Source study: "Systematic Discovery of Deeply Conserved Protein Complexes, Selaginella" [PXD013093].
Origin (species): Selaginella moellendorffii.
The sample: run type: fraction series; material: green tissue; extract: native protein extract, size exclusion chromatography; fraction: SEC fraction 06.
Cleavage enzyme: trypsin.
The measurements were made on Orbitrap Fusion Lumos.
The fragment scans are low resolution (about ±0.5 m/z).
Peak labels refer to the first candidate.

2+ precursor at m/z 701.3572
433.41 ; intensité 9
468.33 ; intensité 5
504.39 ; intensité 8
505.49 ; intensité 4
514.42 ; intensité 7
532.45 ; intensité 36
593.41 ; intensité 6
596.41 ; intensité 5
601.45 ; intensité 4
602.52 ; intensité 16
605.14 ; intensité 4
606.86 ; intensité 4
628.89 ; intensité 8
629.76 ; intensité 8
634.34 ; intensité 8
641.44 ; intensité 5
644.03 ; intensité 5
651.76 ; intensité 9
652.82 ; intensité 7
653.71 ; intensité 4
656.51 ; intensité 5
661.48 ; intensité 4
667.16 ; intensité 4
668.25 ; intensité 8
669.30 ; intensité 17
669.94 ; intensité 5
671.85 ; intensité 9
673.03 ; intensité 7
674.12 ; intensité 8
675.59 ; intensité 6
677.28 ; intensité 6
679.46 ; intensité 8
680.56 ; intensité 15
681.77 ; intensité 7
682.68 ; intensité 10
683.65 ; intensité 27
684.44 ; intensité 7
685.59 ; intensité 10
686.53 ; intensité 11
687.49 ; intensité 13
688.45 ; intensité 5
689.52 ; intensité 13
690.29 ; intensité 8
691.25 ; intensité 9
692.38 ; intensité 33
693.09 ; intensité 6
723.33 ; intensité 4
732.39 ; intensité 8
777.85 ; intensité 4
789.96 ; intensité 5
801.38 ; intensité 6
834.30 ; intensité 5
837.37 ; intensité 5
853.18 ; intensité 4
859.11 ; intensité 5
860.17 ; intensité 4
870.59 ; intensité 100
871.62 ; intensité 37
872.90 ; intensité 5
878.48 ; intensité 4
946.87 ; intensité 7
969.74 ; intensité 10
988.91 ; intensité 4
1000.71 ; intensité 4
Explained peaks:
  870.59 y8
  969.74 y9
  602.52 y11²⁺
  433.41 b4
  532.45 b5
  514.42 b5-H2O
  504.39 a5
  692.38 prec-H2O²⁺
  871.62 y8 isotope
Peptide: VVSM(ox)VPPNTENAK
Probability correct: 0.90
Mods: oxidation on M4; Cleavages seen: 3 of 12; Measured neutral mass: 1400.700 Da; Order not fixed by the main ion series: S3-M4, P6-K13